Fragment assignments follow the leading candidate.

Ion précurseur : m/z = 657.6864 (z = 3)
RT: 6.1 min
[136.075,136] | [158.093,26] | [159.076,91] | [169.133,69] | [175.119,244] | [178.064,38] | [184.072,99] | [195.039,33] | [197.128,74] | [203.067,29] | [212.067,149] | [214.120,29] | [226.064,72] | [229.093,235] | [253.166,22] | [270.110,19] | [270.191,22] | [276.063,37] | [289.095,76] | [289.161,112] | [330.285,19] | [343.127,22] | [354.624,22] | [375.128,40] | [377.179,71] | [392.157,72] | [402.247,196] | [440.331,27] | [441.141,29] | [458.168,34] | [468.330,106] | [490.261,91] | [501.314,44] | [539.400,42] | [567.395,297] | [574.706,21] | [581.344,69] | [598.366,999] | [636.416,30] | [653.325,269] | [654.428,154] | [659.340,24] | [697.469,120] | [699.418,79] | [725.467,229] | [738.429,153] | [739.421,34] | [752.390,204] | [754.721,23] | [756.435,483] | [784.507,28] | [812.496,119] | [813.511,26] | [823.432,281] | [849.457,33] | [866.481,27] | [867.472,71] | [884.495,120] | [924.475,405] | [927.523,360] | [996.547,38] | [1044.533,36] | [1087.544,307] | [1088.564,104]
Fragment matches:
- y1 +R, 175.119
- y2 +N, 289.161
- y3 +L, 402.247
- y4 +V, 501.314
- y5 +P, 598.366
- y6 +T, 699.418
- y7 +G, 756.435
- y8 +Q, 884.495
- y9 +C[Carbamidomethyl], 1044.533
- b2 +IR, 270.191
- b4 +VV, 468.330
- b5 +V, 567.395
- b6 +S, 654.428
- b7 +A, 725.467
- b8 +S, 812.496
- b9 +D, 927.523
- b10 +C[Carbamidomethyl], 1087.544
- y1-NH3, 158.093
- y5-NH3, 581.344
- y7-H2O, 738.429
- y8-H2O, 866.481
- y8-NH3, 867.472
- b2-NH3, 253.166
- b6-H2O, 636.416
- a4, 440.331
- a5, 539.400
- a7, 697.469
- a8, 784.507
- int(SA), 159.076
- int(PV-CO), 169.133
- int(PV), 197.128
- int(SD), 203.067
- int(DC[Carbamidomethyl]), 276.063
- int(C[Carbamidomethyl]Q), 289.095
Likeliest peptide: IRVVVSASDC[Carbamidomethyl]QGTPVLNR
How sure: high, 99%
Chemical formula: C82H143N27O27S; Monoisotopic mass: 1970.0367 Da; Cleavages seen: 15 of 17; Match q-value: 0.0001; Measured neutral mass: 1970.037 Da; Order not fixed by the main ion series: I1-R2
Another precursor seems to contribute: NNYTAVYLSDR (2+), giving b2 229.093, y3 377.179, b3 392.157, y4 490.261, y5 653.325, y6 752.390, y7 823.432, y8 924.475

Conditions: The sample: organism: Helicobacter pylori. Proteins were cut into peptides with trypsin.